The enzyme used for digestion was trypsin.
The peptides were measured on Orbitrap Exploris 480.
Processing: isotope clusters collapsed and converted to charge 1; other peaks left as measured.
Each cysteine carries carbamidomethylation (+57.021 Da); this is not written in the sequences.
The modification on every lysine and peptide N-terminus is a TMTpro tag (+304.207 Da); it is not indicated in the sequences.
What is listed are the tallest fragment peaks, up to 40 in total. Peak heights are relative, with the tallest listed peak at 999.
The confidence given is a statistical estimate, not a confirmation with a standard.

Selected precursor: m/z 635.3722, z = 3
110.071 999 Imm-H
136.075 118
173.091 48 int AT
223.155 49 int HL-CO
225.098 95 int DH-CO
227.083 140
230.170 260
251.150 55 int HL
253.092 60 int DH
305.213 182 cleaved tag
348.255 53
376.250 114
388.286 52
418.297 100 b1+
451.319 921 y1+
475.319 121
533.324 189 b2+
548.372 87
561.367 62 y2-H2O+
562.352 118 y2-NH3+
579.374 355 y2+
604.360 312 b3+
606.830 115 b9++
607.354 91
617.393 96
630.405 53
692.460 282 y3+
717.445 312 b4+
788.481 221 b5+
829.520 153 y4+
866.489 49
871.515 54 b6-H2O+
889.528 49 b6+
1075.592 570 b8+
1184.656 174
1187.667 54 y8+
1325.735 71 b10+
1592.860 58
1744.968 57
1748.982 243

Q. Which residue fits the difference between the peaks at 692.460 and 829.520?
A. Delta = 137.060; match: histidine (H) (residue mass 137.059).

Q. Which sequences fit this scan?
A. LDALATADHLQK [confident]